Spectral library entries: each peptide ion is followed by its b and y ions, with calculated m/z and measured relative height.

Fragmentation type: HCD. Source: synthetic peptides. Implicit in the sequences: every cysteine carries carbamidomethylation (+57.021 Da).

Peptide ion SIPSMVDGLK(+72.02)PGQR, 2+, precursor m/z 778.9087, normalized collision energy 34
    175.119,39 y1
    201.123,13 b2
    298.176,4 b3
    457.252,100 y4
    657.368,34 y5
    678.851,18 y12^2
    735.393,3 y13^2
    770.452,17 y6
    827.473,75 y7
    900.450,3 b9
    942.500,92 y8
    1041.569,51 y9
    1172.609,25 y10
    1259.641,34 y11
    1356.694,37 y12

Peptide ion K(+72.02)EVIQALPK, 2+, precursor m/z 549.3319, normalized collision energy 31
    147.113,47 y1
    244.166,100 y2
    330.166,40 b2
    357.250,5 y3
    428.287,3 y4
    429.234,39 b3
    542.318,1 b4
    556.345,14 y5
    669.429,16 y6
    670.377,2 b5
    741.414,12 b6
    768.498,36 y7
    897.540,15 y8

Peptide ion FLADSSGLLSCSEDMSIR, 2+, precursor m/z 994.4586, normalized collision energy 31
    175.119,78 y1
    261.160,66 b2
    288.203,11 y2
    332.197,16 b3
    375.235,34 y3
    447.224,9 b4
    506.276,44 y4
    621.302,24 y5
    678.309,8 b7
    684.318,2 y12^2
    750.345,8 y6
    791.393,7 b8
    837.377,21 y7
    904.477,7 b9
    920.924,1 y17^2
    991.509,4 b10
    997.408,38 y8
    1084.440,100 y9
    1197.524,61 y10
    1310.608,10 y11
    1367.615,32 b13
    1367.629,32 y12
    1454.661,28 y13
    1541.693,12 y14
    1656.720,7 y15
    1727.757,28 y16

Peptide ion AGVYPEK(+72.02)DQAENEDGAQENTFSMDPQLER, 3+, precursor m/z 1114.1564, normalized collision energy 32
    129.066,6 b2
    175.119,9 y1
    228.134,28 b3
    304.162,2 y2
    391.198,29 b4
    417.246,2 y3
    545.304,1 y4
    566.269,2 b10^2
    617.293,15 b6
    630.791,5 b11^2
    642.357,100 y5
    669.311,2 y11^2
    752.334,1 b13^2
    757.384,21 y6
    817.409,15 b7
    833.380,9 y14^2
    873.876,3 b16^2
    888.424,10 y7
    919.405,2 y16^2
    932.436,7 b8
    975.456,28 y8
    1040.948,2 y18^2
    1060.495,9 b9
    1109.972,11 b20^2
    1122.525,18 y9
    1131.532,7 b10
    1140.987,1 y20^2
    1223.573,15 y10
    1260.574,5 b11
    1337.615,8 y11
    1362.588,4 y23^2
    1374.617,4 b12
    1475.636,5 y25^2
    1503.660,8 b13
    1594.717,2 y13

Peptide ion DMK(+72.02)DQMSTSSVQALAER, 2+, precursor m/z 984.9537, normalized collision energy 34
    175.119,100 y1
    304.162,24 y2
    375.199,44 y3
    447.191,56 b3
    488.283,16 y4
    559.320,24 y5
    562.218,23 b4
    687.378,25 y6
    873.479,38 y8
    960.511,27 y9
    1061.559,36 y10
    1148.591,76 y11
    1522.717,22 y14

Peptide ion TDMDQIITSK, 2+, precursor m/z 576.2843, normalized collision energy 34
    147.113,100 y1
    217.082,69 b2
    234.145,17 y2
    335.193,38 y3
    448.277,21 y4
    468.247,14 y8^2
    561.361,7 y5
    689.419,4 y6
    804.446,8 y7
    935.487,27 y8

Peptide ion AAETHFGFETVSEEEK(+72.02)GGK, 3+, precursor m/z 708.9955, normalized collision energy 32
    131.081,5 y3^2
    143.081,34 b2
    147.113,33 y1
    204.134,11 y2
    261.156,38 y3
    272.124,8 b3
    329.153,1 b6^2
    373.172,1 b4
    431.198,12 b8^2
    461.272,33 y4
    468.219,15 y8^2
    510.231,15 b5
    517.754,2 y9^2
    546.243,12 b10^2
    568.278,6 y10^2
    590.314,25 y5
    595.777,7 b11^2
    632.799,5 y11^2
    657.299,29 b6
    714.321,10 b7
    719.357,47 y6
    848.400,28 y7
    861.389,24 b8
    935.432,100 y8
    961.426,4 b17^2
    990.432,33 b9
    991.953,2 y17^2
    1027.471,6 y18^2
    1034.500,17 y9
    1091.479,17 b10
    1135.548,5 y10
    1190.548,6 b11
    1264.590,2 y11
    1535.665,1 b14

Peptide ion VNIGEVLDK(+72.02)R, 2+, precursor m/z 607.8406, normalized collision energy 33
    175.119,6 y1
    214.119,68 b2
    327.203,4 b3
    375.235,48 y2
    384.224,2 b4
    490.262,11 y3
    501.285,1 y8^2
    513.267,2 b5
    603.346,23 y4
    612.335,1 b6
    702.414,29 y5
    831.457,17 y6
    888.479,100 y7
    1001.563,39 y8
    1115.605,7 y9

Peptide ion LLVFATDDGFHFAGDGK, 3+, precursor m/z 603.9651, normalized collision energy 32
    147.113,23 y1
    204.134,37 y2
    227.175,100 b2
    326.244,10 b3
    376.183,24 y4
    447.220,24 y5
    468.222,6 y9^2
    525.736,3 y10^2
    583.249,4 y11^2
    594.288,29 y6
    633.773,29 y12^2
    669.291,17 y13^2
    682.338,5 b12^2
    731.347,10 y7
    742.826,11 y14^2
    878.416,7 y8
    932.472,2 b9
    935.437,21 y9
    1050.464,28 y10
    1079.541,9 b10
    1165.491,13 y11
    1266.539,17 y12
    1337.576,14 y13
    1484.644,6 y14

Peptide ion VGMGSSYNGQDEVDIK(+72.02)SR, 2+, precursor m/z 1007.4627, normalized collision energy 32
    157.097,11 b2
    175.119,36 y1
    262.151,65 y2
    288.138,2 b3
    345.159,15 b4
    432.191,10 b5
    462.267,89 y3
    519.223,7 b6
    575.351,52 y4
    682.286,12 b7
    690.378,100 y5
    789.446,48 y6
    796.329,5 b8
    835.387,3 y14^2
    853.351,12 b9
    863.898,2 y15^2
    918.489,45 y7
    929.418,12 y16^2
    957.929,7 y17^2
    981.409,7 b10
    1033.516,39 y8
    1096.436,1 b11
    1161.575,27 y9
    1218.596,51 y10
    1225.479,3 b12
    1324.547,8 b13
    1332.639,83 y11
    1439.574,7 b14
    1495.702,32 y12
    1582.734,24 y13
    1669.766,3 y14
    1726.788,3 y15
    1752.775,5 b16

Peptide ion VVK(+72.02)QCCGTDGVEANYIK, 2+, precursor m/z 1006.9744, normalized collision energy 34
    147.113,33 y1
    199.144,23 b2
    260.197,23 y2
    399.260,100 b3
    423.260,38 y3
    527.319,12 b4
    537.303,45 y4
    608.340,70 y5
    737.383,66 y6
    893.473,74 y8
    1008.500,40 y9
    1166.569,66 y11

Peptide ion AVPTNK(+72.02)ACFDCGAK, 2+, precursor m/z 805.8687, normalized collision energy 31
    147.113,38 y1
    171.113,100 b2
    218.150,23 y2
    268.166,3 b3
    275.171,35 y3
    369.213,1 b4
    435.202,2 y4
    483.256,6 b5
    621.766,17 y10^2
    672.290,2 y11^2
    683.372,4 b6
    914.440,1 b8
    1242.524,69 y10
    1440.625,4 y12

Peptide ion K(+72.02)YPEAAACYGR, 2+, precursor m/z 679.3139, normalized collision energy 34
    175.119,100 y1
    232.140,8 y2
    364.187,30 b2
    395.204,13 y3
    661.319,5 b5

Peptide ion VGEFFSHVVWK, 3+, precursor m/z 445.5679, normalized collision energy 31
    147.113,100 y1
    157.097,60 b2
    286.140,23 b3
    333.192,96 y2
    334.698,10 y5^2
    378.214,28 y6^2
    432.261,36 y3
    451.748,45 y7^2
    525.282,70 y8^2
    531.329,19 y4
    589.803,8 y9^2
    594.795,2 b10^2
    618.314,92 y10^2
    668.388,40 y5
    755.420,67 y6
    804.367,33 b7
    902.488,87 y7
    1002.504,2 b9
    1049.557,16 y8